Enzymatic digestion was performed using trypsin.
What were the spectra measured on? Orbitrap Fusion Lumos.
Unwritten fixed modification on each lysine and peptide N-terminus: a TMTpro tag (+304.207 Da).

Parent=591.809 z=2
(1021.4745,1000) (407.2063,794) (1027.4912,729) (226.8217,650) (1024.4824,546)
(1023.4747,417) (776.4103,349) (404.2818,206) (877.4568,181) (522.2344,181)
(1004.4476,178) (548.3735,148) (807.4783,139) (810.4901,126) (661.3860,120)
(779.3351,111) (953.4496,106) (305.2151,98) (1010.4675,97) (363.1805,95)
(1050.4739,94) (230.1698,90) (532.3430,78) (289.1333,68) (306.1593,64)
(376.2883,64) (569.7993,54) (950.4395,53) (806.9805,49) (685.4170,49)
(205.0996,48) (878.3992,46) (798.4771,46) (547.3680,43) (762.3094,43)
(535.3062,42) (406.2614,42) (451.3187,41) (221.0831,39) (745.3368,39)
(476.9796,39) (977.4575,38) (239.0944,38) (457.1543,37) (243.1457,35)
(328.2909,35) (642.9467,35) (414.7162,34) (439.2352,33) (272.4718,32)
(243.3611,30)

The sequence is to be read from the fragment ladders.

Precursor neutral mass is 1181.603 Da (m/z 591.809, charge state 2+).

For the y series, read from the C-terminus and start from water plus a proton (19.018):
y2 306.1593: +287.1415 = tentatively M + R, or T + W, order unknown
y3 407.2063: +101.0470 = T
y4 522.2344: +115.0281 = D
y6 779.3351: +257.1007 = tentatively A + W, or E + Q, order unknown
From the end of the y ladder to the whole peptide (MH+): 403.28 = V with the terminal +304.21

b ladder, starting at 1.007 for a proton, read from the N-terminus:
b1 404.2818: +403.2745 = V with the terminal +304.21
b2 532.3430: +128.0612 = Q
b3 661.3860: +129.0430 = E
b4 776.4103: +115.0243 = D
b5 877.4568: +101.0465 = T
What is left from the last b ion to MH+ less water: 287.14 = tentatively M + R, or T + W, order unknown

Combined: VQEDT<gap 287.1415>. These steps give only the mass of each gap.

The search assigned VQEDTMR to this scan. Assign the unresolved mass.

Gap 287.1415 -> MR (287.142)
Calculated mass 1181.604 Da; observed 1181.603 Da.

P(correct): 0.99
Fragment assignments:
* 289.13 = y2-NH3
* 305.22 = tag ion
* 306.16 = y2
* 376.29 = a1
* 404.28 = b1
* 407.21 = y3
* 522.23 = y4
* 532.34 = b2
* 661.39 = b3
* 762.31 = y6-NH3
* 776.41 = b4
* 779.34 = y6
* 877.46 = b5